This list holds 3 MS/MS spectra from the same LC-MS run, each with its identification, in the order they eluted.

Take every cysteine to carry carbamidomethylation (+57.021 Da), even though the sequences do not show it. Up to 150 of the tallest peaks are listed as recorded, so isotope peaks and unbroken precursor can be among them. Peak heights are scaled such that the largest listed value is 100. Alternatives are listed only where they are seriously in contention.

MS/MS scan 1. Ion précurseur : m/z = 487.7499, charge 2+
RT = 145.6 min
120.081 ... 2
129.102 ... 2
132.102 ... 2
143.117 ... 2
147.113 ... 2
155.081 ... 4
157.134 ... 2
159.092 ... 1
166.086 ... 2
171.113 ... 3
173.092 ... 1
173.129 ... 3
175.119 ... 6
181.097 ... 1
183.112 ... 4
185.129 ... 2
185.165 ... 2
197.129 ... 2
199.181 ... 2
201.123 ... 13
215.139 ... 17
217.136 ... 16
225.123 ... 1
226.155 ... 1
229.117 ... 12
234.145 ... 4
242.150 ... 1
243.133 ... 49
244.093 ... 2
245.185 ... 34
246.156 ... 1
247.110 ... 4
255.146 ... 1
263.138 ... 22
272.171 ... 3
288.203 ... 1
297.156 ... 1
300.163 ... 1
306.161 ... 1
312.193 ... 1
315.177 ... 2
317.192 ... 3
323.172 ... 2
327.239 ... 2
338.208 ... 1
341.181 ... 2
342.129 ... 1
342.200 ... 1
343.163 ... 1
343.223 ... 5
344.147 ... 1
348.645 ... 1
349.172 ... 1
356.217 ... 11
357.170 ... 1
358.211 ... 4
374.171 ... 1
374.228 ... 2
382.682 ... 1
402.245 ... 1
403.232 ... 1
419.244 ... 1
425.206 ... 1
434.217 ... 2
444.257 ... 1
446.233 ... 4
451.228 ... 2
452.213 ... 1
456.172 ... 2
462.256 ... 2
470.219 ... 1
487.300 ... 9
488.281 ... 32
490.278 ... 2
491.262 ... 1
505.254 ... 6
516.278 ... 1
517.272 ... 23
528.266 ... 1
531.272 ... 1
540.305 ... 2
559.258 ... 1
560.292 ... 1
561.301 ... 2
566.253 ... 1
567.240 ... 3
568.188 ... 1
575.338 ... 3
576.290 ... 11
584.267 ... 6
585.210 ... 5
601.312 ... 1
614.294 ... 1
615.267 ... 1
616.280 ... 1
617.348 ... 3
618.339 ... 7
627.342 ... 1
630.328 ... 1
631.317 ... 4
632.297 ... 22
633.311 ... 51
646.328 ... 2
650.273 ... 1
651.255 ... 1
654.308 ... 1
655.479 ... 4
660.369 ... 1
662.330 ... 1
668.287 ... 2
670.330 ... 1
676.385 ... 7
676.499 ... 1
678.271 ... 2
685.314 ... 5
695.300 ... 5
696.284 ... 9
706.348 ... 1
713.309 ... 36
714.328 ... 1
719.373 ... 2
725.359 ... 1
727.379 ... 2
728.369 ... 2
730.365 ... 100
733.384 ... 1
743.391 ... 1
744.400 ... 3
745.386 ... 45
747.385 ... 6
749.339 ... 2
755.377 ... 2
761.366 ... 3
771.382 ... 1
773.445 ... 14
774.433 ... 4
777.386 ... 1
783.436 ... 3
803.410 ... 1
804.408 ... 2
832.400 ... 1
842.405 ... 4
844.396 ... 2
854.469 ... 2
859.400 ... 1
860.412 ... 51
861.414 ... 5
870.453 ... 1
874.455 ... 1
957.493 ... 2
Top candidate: IDLDAEAAR via the M+1 peak [0.90]
PTMs: none; Cleavages seen: 8 of 8; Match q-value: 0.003; Organism: Schaalia odontolytica
Peak labels:
- 175.119: y(1)
- 246.156: y(2)
- 317.192: y(3)
- 446.233: y(4)
- 517.272: y(5)
- 632.297: y(6)
- 745.386: y(7)
- 860.412: y(8)
- 229.117: b(2)
- 342.200: b(3)
- 528.266: b(5)
- 300.163: y(3)-NH3
- 614.294: y(6)-H2O
- 615.267: y(6)-NH3
- 727.379: y(7)-H2O
- 842.405: y(8)-H2O
- 201.123: a(2)
- 343.163: internal AEAA
- 344.147: internal DLD
- 861.414: y(8) isotope

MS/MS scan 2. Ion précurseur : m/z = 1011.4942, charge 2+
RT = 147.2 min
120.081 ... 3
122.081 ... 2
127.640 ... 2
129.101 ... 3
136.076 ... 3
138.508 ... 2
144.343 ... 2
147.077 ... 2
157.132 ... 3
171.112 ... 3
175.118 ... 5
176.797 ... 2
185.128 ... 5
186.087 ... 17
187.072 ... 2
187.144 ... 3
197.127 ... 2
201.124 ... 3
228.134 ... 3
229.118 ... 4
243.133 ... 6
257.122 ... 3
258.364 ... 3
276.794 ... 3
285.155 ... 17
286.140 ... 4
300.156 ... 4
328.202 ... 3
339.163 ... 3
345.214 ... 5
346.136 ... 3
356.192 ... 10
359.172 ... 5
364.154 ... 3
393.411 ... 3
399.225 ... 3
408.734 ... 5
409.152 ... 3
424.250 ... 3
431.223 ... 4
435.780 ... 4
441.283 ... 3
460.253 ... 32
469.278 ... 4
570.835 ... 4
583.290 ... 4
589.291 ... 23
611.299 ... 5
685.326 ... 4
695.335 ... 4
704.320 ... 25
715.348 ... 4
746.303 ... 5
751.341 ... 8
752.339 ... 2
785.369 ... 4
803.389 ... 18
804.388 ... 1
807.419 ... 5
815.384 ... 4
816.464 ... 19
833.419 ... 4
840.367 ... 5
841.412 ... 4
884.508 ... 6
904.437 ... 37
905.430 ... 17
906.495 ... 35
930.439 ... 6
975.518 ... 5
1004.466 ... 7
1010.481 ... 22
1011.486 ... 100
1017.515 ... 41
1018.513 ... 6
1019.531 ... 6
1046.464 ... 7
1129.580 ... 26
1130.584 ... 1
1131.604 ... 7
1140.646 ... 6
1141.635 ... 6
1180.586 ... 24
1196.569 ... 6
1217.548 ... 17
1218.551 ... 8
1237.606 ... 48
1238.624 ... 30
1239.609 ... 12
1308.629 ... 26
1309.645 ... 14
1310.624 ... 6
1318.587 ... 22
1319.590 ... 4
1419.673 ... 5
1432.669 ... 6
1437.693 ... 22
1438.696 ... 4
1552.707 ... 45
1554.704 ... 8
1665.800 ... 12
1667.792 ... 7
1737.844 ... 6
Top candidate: GQVALDEAGYITVDEPSTR via the M+1 peak [0.99]
PTMs: none; Cleavages seen: 15 of 18; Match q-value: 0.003
Peak labels:
- 175.118: y(1)
- 460.253: y(4)
- 589.291: y(5)
- 704.320: y(6)
- 803.389: y(7)
- 904.437: y(8)
- 1017.515: y(9)
- 1180.586: y(10)
- 1237.606: y(11)
- 1308.629: y(12)
- 1437.693: y(13)
- 1552.707: y(14)
- 1665.800: y(15)
- 186.087: b(2)
- 285.155: b(3)
- 356.192: b(4)
- 469.278: b(5)
- 841.412: b(9)
- 1004.466: b(10)
- 1432.669: b(14)
- 785.369: y(7)-H2O
- 1419.673: y(13)-H2O
- 339.163: b(4)-NH3
- 695.335: b(7)-H2O
- 441.283: a(5)
- 157.132: internal AL-CO
- 171.112: internal VA
- 185.128: internal AL
- 201.124: internal TV
- 228.134: internal QV
- 229.118: internal LD
- 286.140: internal PST
- 300.156: internal ALD
- 399.225: internal VALD
- 136.076: imm. Y
- 804.388: y(7) isotope
- 1018.513: y(9) isotope
- 1438.696: y(13) isotope

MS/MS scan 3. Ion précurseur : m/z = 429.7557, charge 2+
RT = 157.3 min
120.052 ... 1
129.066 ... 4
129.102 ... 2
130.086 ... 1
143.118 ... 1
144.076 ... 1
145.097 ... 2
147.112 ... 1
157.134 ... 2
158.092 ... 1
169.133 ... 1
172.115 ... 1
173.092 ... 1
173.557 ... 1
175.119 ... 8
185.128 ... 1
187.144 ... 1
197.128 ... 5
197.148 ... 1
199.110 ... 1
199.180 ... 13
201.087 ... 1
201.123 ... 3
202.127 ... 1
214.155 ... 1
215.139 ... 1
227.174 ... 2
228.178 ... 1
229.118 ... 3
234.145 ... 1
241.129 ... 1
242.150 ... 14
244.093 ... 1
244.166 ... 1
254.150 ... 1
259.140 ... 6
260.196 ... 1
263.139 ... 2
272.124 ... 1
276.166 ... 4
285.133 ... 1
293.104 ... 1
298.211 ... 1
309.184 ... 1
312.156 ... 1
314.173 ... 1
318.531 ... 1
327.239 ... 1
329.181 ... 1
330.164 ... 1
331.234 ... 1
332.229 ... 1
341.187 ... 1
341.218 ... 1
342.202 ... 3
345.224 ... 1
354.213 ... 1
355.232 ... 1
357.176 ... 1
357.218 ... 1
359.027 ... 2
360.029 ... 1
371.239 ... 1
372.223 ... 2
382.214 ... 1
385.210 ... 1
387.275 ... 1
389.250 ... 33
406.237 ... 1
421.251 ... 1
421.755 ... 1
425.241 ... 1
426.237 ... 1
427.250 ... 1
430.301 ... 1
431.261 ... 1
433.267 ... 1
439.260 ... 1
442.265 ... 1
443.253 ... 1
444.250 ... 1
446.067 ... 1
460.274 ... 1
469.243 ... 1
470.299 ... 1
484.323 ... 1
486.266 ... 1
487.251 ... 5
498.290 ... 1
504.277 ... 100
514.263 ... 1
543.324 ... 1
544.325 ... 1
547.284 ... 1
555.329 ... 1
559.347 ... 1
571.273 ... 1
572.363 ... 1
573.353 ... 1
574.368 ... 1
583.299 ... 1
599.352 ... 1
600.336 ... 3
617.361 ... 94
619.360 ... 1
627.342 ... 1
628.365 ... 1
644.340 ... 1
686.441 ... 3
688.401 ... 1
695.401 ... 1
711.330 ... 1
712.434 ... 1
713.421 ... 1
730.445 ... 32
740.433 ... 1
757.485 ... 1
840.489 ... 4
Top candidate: GALIDLTR [0.99]
PTMs: none; Cleavages seen: 6 of 7; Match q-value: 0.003
Peak labels:
- 175.119: y(1)
- 276.166: y(2)
- 389.250: y(3)
- 504.277: y(4)
- 617.361: y(5)
- 309.184: y(5)++
- 730.445: y(6)
- 129.066: b(2)
- 242.150: b(3)
- 355.232: b(4)
- 158.092: y(1)-NH3
- 259.140: y(2)-NH3
- 371.239: y(3)-H2O
- 372.223: y(3)-NH3
- 486.266: y(4)-H2O
- 487.251: y(4)-NH3
- 599.352: y(5)-H2O
- 600.336: y(5)-NH3
- 712.434: y(6)-H2O
- 713.421: y(6)-NH3
- 214.155: a(3)
- 327.239: a(4)
- 157.134: internal AL-CO
- 185.128: internal AL
- 187.144: internal LT-CO
- 197.128: internal LT-H2O
- 199.180: internal LI-CO
- 201.123: internal ID-CO
- 215.139: internal LT
- 227.174: internal LI
- 229.118: internal ID
- 298.211: internal ALI
- 312.156: internal DLT-H2O
- 330.164: internal DLT
- 342.202: internal LID
- 202.127: internal ID-CO isotope
- 228.178: internal LI isotope

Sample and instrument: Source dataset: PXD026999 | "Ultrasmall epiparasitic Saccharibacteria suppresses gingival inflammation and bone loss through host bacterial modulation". Source organism: Schaalia odontolytica. The study asks how association with the ultrasmall epibiont Saccharibacteria (TM7) changes its host bacterium Schaalia odontolytica XH001 and its ability to induce periodontal inflammation. Cell wall proteomes of XH001 cultures with and without the TM7 epibiont (5 biological replicates each) were compared by nanoLC-MS/MS. Sample details: material: cell wall; medium: brain heart infusion (BHI) broth; time: 24 h growth; extract: mutanolysin-released cell wall proteins. The protease used was trypsin. Instrument used: Orbitrap Fusion.